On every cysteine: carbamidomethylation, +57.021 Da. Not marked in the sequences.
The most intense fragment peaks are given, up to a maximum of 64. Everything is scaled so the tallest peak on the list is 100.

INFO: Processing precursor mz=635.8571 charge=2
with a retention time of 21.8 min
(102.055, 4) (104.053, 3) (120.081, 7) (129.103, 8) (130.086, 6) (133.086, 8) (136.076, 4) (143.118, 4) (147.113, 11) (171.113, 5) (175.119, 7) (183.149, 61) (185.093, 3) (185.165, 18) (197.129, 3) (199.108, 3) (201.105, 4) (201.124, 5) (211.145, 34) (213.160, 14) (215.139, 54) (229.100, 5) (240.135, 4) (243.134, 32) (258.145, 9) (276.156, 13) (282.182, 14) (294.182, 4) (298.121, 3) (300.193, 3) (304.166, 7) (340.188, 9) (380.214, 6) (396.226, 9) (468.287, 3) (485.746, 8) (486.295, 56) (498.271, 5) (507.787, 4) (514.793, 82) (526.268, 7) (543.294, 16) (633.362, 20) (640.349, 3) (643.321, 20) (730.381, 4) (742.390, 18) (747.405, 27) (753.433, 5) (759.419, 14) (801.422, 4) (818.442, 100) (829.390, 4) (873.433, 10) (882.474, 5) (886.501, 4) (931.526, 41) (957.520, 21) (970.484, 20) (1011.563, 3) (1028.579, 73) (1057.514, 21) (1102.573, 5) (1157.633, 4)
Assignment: IEPLANFPIEK
Reliability: almost certain
Not ruled out: -
Modifications: none
Elemental formula: C60H95N13O17
Monoisotopic mass: 1269.6969 Da
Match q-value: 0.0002
Neutral mass: 1269.700 Da
Stretches of unproven order: none
Fragment annotation:
(102.055, 4)[imm. E] (104.053, 3)[unknown] (120.081, 7)[imm. F] (129.103, 8)[y1-H2O+] (130.086, 6)[y1-NH3+] (133.086, 8)[unknown] (136.076, 4)[unknown] (143.118, 4)[unknown] (147.113, 11)[y1+] (171.113, 5)[unknown] (175.119, 7)[unknown] (183.149, 61)[int. PL-CO] (185.093, 3)[unknown] (185.165, 18)[unknown] (197.129, 3)[unknown] (199.108, 3)[unknown] (201.105, 4)[unknown] (201.124, 5)[unknown] (211.145, 34)[int. PL] (213.160, 14)[unknown] (215.139, 54)[a2+] (229.100, 5)[unknown] (240.135, 4)[unknown] (243.134, 32)[b2+] (258.145, 9)[y2-H2O+] (276.156, 13)[y2+] (282.182, 14)[int. PLA] (294.182, 4)[unknown] (298.121, 3)[unknown] (300.193, 3)[unknown] (304.166, 7)[unknown] (340.188, 9)[b3+] (380.214, 6)[unknown] (396.226, 9)[int. PLAN] (468.287, 3)[y4-H2O+] (485.746, 8)[unknown] (486.295, 56)[y4+] (498.271, 5)[unknown] (507.787, 4)[unknown] (514.793, 82)[y9++] (526.268, 7)[unknown] (543.294, 16)[int. PLANF] (633.362, 20)[y5+] (640.349, 3)[int. PLANFP] (643.321, 20)[unknown] (730.381, 4)[y6-NH3+] (742.390, 18)[unknown] (747.405, 27)[y6+] (753.433, 5)[unknown] (759.419, 14)[unknown] (801.422, 4)[y7-NH3+] (818.442, 100)[y7+] (829.390, 4)[unknown] (873.433, 10)[unknown] (882.474, 5)[b8+] (886.501, 4)[unknown] (931.526, 41)[y8+] (957.520, 21)[unknown] (970.484, 20)[unknown] (1011.563, 3)[unknown] (1028.579, 73)[y9+] (1057.514, 21)[unknown] (1102.573, 5)[unknown] (1157.633, 4)[y10+]

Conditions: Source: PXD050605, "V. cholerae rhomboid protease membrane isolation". The sample derives from Vibrio cholerae O1 biovar El Tor str. N16961. The sample: strain: N16961; material: membrane fraction; fraction: gel band 10. Proteolysis was carried out with trypsin. For these measurements the instrument was Orbitrap Fusion Lumos.